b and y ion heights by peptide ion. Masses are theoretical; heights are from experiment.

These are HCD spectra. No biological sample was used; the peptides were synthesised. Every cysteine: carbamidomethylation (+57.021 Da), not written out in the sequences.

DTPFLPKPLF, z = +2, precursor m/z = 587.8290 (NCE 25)
166.086 34 [y1]
217.082 47 [b2]
279.170 4 [y2]
301.189 1 [y5^2+]
314.135 7 [b3]
357.731 1 [y6^2+]
376.223 57 [y3]
431.265 1 [y7^2+]
448.747 1 [b8^2+]
461.203 36 [b4]
479.792 1000 [y8^2+]
504.318 8 [y4]
530.315 9 [y9^2+]
574.287 35 [b5]
601.371 207 [y5]
671.340 1 [b6]
714.455 60 [y6]
799.435 1 [b7]
861.523 27 [y7]
896.488 1 [b8]
958.576 53 [y8]
1009.572 8 [b9]

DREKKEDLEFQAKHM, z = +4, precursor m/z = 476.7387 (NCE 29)
150.058 277 [y1]
243.628 31 [y4^2+]
272.135 20 [b2]
287.117 260 [y2]
301.151 12 [b7^3+]
307.658 21 [y5^2+]
329.188 267 [b5^2+]
338.845 11 [b8^3+]
381.192 313 [y6^2+]
381.860 67 [b9^3+]
393.709 124 [b6^2+]
401.178 109 [b3]
415.212 81 [y3]
430.882 43 [b10^3+]
445.713 32 [y7^2+]
451.222 186 [b7^2+]
459.227 124 [y11^3+]
473.569 68 [b11^3+]
486.249 400 [y4]
501.926 159 [y12^3+]
502.255 205 [y8^2+]
507.764 221 [b8^2+]
529.273 157 [b4]
559.769 119 [y9^2+]
572.286 1000 [b9^2+]
585.632 452 [b14^3+]
614.308 125 [y5]
624.290 182 [y10^2+]
645.820 439 [b10^2+]
657.368 26 [b5]
688.337 48 [y11^2+]
709.849 87 [b11^2+]
745.368 40 [b12^2+]
761.376 82 [y6]
809.415 107 [b13^2+]
890.419 16 [y7]
901.437 12 [b7]

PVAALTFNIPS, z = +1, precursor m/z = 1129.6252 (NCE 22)
197.128 2 [b2]
203.103 6 [y2]
268.166 7 [b3]
316.187 2 [y3]
339.203 23 [b4]
430.230 1 [y4]
452.287 62 [b5]
553.334 68 [b6]
577.298 5 [y5]
678.346 11 [y6]
700.403 56 [b7]
791.430 5 [y7]
814.446 224 [b8]
862.467 4 [y8]
927.530 1000 [b9]
933.504 4 [y9]
1024.583 17 [b10]

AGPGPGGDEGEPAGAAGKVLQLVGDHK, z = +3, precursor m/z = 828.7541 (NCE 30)
129.066 185 [b2]
147.113 273 [y1]
226.119 390 [b3]
283.140 780 [b4]
284.172 1000 [y2]
399.199 135 [y3]
437.214 183 [b6]
456.220 348 [y4]
555.289 162 [y5]
597.354 241 [y11^2+]
668.373 351 [y6]
780.946 700 [y16^2+]
788.374 155 [b19^2+]
796.431 323 [y7]
873.979 297 [y18^2+]
909.515 429 [y8]
924.369 160 [b11]
938.500 231 [y19^2+]
996.013 171 [y20^2+]
1008.584 328 [y9]
1024.524 395 [y21^2+]
1053.035 272 [y22^2+]
1101.561 870 [y23^2+]
1130.072 407 [y24^2+]
1193.700 136 [y11]